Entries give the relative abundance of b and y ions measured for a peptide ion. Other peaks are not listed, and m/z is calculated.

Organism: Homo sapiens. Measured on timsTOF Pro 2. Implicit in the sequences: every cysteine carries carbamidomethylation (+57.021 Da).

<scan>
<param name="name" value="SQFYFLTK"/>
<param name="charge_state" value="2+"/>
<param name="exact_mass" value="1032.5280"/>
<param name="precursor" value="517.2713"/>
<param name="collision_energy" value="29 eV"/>
<mass>216.10 361.24 363.17 508.31 671.38 818.44</mass>
<RelativeIntensity>66 34 49 25 27 100</RelativeIntensity>
<annotation>"b2" "y3" "b3" "y4" "y5" "y6"</annotation>
</scan>

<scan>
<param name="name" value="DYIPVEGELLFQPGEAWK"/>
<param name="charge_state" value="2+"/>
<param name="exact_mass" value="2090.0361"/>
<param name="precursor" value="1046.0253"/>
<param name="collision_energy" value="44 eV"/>
<mass>279.10 392.18 404.23 489.23 588.30 590.29 687.35 717.35 774.37 815.40 903.41 962.47 1016.49 1075.56 1129.58 1188.64 1374.71 1404.70 1503.75 1558.78</mass>
<RelativeIntensity>94 100 74 70 93 93 78 21 67 78 78 93 42 32 55 63 32 44 29 63</RelativeIntensity>
<annotation>"b2" "b3" "y3" "b4" "b5" "y5" "y6" "b6" "b7" "y7" "b8" "y8" "b9" "y9" "b10" "y10" "y12" "b12" "y13" "b14"</annotation>
</scan>

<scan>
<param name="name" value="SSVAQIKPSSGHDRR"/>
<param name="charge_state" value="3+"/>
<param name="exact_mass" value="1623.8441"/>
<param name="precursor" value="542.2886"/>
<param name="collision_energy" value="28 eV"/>
<mass>274.14 456.23 473.24 520.27 576.82 676.36 725.90</mass>
<RelativeIntensity>56 67 42 92 99 100 73</RelativeIntensity>
<annotation>"b3" "y8²⁺" "b5" "y9²⁺" "y10²⁺" "y12²⁺" "y13²⁺"</annotation>
</scan>

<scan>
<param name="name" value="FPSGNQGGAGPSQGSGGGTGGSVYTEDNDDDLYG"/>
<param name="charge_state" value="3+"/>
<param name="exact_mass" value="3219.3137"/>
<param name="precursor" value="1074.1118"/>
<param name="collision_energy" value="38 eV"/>
<mass>745.33 816.36 926.34 1156.43 1185.53</mass>
<RelativeIntensity>71 47 100 87 94</RelativeIntensity>
<annotation>"b8" "b9" "y8" "y10" "b13"</annotation>
</scan>

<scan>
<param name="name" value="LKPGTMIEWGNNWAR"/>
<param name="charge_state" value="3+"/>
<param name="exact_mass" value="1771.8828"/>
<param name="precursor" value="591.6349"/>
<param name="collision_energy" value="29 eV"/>
<mass>246.16 371.22 432.24 452.21 528.78 546.28 557.29 573.28 614.31 628.35 660.32 671.33 717.34 741.43 764.37 766.36 870.48 903.42 1032.46 1056.55 1113.58 1145.55 1276.59 1341.66 1377.64</mass>
<RelativeIntensity>16 37 37 50 20 61 30 17 45 51 44 9 100 12 32 54 47 18 30 24 10 26 13 26 5</RelativeIntensity>
<annotation>"y2" "b7²⁺" "y3" "y7²⁺" "b9²⁺" "y4" "b10²⁺" "y9²⁺" "b11²⁺" "b6" "y5" "b12²⁺" "y6" "b7" "b13²⁺" "y13²⁺" "b8" "y7" "y8" "b9" "b10" "y9" "y10" "b12" "y11"</annotation>
</scan>